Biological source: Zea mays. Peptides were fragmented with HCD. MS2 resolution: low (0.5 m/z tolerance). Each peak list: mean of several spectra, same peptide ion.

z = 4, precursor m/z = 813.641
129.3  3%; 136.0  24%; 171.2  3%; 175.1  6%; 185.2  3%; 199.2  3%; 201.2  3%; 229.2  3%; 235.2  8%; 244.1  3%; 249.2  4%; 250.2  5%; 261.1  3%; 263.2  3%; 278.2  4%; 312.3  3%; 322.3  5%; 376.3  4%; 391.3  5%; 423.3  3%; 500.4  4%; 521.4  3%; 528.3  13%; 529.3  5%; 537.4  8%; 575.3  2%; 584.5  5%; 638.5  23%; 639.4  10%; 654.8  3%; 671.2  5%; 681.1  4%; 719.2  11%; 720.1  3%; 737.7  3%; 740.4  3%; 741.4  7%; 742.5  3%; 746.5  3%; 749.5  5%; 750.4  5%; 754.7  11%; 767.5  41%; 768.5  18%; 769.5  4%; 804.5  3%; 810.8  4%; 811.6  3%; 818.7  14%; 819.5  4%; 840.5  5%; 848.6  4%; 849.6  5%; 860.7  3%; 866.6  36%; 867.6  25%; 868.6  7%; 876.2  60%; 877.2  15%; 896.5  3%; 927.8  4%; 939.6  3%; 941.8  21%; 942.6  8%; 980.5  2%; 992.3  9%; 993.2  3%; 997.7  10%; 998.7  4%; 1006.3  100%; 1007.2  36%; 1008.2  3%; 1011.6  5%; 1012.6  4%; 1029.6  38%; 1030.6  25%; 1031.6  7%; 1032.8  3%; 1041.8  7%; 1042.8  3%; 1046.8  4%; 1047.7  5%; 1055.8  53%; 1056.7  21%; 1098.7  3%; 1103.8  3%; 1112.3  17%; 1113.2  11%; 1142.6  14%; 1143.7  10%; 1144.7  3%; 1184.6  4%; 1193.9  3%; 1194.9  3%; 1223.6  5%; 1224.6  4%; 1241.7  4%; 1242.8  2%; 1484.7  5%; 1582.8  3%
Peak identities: 175.1 is y1, 322.3 is y2, 423.3 is y3, 537.4 is y4, 638.5 is y5, 767.5 is y6, 866.6 is y7, 1029.6 is y8, 1142.6 is y9, 1241.7 is y10, 992.3 is y25+++, 278.2 is b2, 391.3 is b3, 528.3 is b4, 740.4 is b6, 896.5 is b7, 719.2 is b12++, 754.7 is b13++, 818.7 is b14++, 876.2 is b15++, 941.8 is b16++, 1006.3 is b17++, 1055.8 is b18++, 1112.3 is b19++, 749.5 is y6-H2O, 750.4 is y6-NH3, 848.6 is y7-H2O, 1011.6 is y8-H2O, 261.1 is b2-NH3, 250.2 is a2, 136.0 is imm. Y, 529.3 is b4 M+1, 639.4 is y5 M+1, 768.5 is y6 M+1, 867.6 is y7 M+1, 1030.6 is y8 M+1, 1143.7 is y9 M+1, 1242.8 is y10 M+1
Shortlist:
- NYLHPDRPSEVQAQDMEVLYVETNTFR - 99%
Modified residues: none
Chemical formula: C142H215N39O47S
Calculated mass: 3250.5353 Da
Bonds covered: 20 of 26
Order taken from the database: N1-Y2, P5-D6, P8-Q12